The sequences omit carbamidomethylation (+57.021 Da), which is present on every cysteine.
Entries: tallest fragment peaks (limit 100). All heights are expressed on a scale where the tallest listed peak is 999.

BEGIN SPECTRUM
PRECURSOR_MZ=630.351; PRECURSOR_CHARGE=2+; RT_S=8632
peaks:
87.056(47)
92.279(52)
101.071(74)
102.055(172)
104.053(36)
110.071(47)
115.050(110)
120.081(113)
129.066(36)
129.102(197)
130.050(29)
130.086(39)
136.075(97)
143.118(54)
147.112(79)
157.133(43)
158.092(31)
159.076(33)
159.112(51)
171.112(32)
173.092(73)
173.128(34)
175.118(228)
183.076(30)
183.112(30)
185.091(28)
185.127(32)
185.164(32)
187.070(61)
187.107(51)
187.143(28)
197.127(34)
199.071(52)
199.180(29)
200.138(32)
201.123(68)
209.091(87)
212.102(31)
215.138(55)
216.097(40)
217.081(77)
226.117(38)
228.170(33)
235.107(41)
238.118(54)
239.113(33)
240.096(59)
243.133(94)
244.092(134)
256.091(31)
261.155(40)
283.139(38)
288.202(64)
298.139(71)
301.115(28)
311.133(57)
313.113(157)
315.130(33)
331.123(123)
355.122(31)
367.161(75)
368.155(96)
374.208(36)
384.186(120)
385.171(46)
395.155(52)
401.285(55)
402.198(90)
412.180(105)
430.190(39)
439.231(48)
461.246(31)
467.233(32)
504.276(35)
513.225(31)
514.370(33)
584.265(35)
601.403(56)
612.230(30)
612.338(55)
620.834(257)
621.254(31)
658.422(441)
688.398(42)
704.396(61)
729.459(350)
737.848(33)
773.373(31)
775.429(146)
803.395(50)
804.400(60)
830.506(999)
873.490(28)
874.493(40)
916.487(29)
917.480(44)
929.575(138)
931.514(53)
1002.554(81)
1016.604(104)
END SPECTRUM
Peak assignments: 175.118 y(1) +R | 288.202 y(2) +I | 401.285 y(3) +L | 514.370 y(4) +I | 601.403 y(5) +S | 658.422 y(6) +G | 729.459 y(7) +A | 830.506 y(8) +T | 929.575 y(9) +V | 1016.604 y(10) +S | 115.050 b(2) +GG | 244.092 b(3) +E | 331.123 b(4) +S | 430.190 b(5) +V | 158.092 y(1)-NH3 | 313.113 b(4)-H2O | 412.180 b(5)-H2O | 513.225 b(6)-H2O | 584.265 b(7)-H2O | 87.056 a(2) | 216.097 a(3) | 402.198 a(5) | 101.071 AG-CO internal | 129.066 AG internal | 159.076 GE-CO internal | 159.112 SV-CO internal | 173.092 TA internal | 173.128 VT-CO internal | 183.112 VT-H2O internal | 187.070 GE internal | 187.107 SV internal | 199.071 ES-H2O internal | 201.123 VT internal | 217.081 ES internal | 102.055 imm(E)
Interpretation: GGESVTAGSILIR
Match confidence: 0.99
Modifications: none
Elemental formula: C53H94N16O19
Monoisotopic mass: 1258.6881 Da
Explained intensity: 54%
Observed mass: 1258.687 Da
Order not shown by the fragments: none

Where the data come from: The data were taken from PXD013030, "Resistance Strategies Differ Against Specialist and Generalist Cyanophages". Experimental condition: organism: Synechococcus; treatment: cyanophage infection. The digestion used trypsin. MS2 spectra: HCD, acquired on Q Exactive.